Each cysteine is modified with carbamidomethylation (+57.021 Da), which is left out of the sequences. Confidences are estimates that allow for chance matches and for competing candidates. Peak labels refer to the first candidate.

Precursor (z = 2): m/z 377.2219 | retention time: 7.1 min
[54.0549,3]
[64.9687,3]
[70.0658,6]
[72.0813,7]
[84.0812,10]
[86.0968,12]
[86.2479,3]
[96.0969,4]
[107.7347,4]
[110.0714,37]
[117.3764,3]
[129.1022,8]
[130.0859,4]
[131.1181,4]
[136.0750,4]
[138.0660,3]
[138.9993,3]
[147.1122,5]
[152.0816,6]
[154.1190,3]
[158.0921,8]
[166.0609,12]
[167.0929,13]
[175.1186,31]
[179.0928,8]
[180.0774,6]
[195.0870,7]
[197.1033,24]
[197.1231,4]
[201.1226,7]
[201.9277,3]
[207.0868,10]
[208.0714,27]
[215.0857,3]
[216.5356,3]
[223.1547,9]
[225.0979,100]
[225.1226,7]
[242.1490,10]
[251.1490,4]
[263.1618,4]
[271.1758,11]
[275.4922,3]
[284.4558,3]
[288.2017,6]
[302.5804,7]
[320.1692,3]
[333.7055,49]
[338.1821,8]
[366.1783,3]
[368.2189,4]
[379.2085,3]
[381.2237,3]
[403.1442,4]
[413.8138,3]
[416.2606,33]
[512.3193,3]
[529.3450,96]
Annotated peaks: {"y1": 175.1186, "y4": 416.2606, "y5": 529.3450, "b2": 225.0979, "b3": 338.1821, "y1-NH3": 158.0921, "y5-NH3": 512.3193, "b2-H2O": 207.0868, "b3-H2O": 320.1692, "a2": 197.1033, "precursor-H2O++": 368.2189, "int(SI)": 201.1226, "int(LGA)": 242.1490, "immonium L/I": 86.0968, "immonium H": 110.0714}
Potential peptides: {"HSILGAR": "55%", "SHILGAR": "5%", "another sequence or form": "40%"}
These differ by one swap of neighbours.

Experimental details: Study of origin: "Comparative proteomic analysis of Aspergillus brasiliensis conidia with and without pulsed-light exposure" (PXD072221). The sample comes from Aspergillus brasiliensis CBS 101740. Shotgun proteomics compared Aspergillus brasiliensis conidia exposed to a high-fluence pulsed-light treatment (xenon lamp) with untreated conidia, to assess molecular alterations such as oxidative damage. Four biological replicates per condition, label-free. Conditions of this sample: strain: CBS 101740; material: conidia; treatment: untreated control; dose: 0 J/cm2. enzyme=trypsin. Which instrument? Q Exactive HF.